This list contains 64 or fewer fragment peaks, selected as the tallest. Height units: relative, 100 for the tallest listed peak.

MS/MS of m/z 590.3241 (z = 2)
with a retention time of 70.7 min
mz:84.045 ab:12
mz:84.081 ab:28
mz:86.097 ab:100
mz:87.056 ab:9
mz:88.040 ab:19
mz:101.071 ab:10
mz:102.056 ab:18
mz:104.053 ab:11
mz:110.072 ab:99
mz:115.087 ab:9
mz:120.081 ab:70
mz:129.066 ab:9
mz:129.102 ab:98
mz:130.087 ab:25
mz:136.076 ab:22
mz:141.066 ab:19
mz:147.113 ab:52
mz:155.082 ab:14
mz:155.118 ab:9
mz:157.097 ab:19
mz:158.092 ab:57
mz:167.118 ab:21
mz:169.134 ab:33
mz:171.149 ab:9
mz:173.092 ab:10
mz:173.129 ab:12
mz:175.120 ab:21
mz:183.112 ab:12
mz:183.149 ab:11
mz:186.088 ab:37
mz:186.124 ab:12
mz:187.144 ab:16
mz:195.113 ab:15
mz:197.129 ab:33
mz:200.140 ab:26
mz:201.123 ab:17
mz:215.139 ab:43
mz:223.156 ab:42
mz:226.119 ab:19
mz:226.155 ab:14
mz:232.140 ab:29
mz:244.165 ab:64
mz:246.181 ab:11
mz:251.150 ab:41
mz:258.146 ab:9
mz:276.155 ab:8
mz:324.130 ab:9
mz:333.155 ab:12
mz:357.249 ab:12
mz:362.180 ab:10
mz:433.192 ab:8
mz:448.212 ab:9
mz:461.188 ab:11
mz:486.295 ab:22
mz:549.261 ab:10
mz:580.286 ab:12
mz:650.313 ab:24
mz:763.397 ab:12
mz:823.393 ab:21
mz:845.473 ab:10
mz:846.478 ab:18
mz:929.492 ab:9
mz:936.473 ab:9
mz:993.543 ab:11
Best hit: HLEGSIADLPK
Certainty: good
Lower-ranked matches: nothing close
Mods: none
Calculated monoisotopic mass: 1178.6295 Da
Precursor mass error: +3.5 ppm
Residues whose order the peaks leave open: H1-L2, E3-D8
Identified fragments: imm. E-H2O 84.05, imm. K-NH3 84.08, imm. L/I 86.10, imm. D 88.04, imm. E 102.06, imm. H 110.07, y1-H2O 129.10, y1-NH3 130.09, y1 147.11, a2 223.16, y2-H2O 226.16, y2 244.17, b2 251.15, internal GSI 258.15, y3 357.25, b3-H2O 362.18, b8 823.39, y9 929.49, b9 936.47

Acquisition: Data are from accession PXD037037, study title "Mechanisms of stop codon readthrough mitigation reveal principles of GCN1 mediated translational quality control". The study covers Caenorhabditis elegans and Homo sapiens. Proteolysis: trypsin. The peptide ions were fragmented by HCD; the mass spectrometer was Q Exactive HF.